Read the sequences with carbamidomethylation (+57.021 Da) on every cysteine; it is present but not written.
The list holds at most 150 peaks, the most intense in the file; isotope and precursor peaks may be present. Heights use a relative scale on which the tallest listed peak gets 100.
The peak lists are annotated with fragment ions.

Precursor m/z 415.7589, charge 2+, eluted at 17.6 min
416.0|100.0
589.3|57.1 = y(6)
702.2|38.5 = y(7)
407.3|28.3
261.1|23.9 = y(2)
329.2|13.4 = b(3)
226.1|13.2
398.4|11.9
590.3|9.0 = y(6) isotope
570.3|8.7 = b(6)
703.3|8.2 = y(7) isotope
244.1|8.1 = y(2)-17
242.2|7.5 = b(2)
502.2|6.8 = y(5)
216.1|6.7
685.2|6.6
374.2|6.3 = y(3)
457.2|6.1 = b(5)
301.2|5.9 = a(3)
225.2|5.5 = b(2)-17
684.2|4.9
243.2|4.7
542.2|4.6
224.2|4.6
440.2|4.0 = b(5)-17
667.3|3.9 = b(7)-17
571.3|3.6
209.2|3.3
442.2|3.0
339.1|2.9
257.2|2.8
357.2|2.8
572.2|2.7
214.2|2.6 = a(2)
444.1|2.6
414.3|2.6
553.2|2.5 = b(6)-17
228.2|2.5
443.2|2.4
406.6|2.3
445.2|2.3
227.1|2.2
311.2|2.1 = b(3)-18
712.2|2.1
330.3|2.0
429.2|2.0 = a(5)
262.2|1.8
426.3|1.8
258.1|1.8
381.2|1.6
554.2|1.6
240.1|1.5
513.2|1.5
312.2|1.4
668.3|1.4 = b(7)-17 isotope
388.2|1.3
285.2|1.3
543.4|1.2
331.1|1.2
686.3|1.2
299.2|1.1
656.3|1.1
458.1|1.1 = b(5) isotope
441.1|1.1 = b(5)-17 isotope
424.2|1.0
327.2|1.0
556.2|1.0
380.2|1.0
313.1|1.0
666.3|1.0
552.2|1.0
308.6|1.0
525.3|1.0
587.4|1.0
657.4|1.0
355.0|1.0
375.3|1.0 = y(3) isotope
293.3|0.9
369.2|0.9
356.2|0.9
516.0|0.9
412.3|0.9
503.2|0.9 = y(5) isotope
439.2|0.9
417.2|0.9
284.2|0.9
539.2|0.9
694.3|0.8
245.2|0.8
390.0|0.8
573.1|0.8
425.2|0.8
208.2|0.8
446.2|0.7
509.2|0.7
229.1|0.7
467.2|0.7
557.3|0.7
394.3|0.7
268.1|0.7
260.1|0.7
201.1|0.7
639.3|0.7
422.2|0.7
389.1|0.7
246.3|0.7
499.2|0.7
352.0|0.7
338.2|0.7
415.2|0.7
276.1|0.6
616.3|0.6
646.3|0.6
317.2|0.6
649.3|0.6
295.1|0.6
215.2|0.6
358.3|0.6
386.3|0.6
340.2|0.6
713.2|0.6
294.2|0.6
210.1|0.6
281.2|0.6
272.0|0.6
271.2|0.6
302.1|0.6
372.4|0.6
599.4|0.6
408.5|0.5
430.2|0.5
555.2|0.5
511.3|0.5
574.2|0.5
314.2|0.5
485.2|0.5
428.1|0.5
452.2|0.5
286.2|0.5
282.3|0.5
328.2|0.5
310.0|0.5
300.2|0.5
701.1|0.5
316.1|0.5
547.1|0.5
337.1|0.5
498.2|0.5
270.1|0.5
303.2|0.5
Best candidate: KLSGAINK
Match confidence: 0.99
Chemical formula: C36H67N11O11 | Calculated monoisotopic mass: 829.5022 Da | Matched intensity: 43% | Backbone bonds with an ion: 5 of 7 | Measured neutral mass: 829.503 Da | Residues the ladder does not order: G4-A5, N7-K8

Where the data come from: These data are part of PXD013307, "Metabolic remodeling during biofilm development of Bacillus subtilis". Derived from Bacillus subtilis subsp. subtilis NCIB 3610 = ATCC 6051 = DSM 10. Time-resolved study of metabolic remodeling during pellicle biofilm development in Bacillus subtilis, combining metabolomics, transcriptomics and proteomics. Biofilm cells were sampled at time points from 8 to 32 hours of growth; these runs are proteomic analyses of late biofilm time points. The sample: strain: NCIB 3610; material: pellicle biofilm cells; time: 28 h. The digesting enzyme was trypsin. The fragmentation method was HCD. Expect fragment mass errors of up to 0.5 m/z.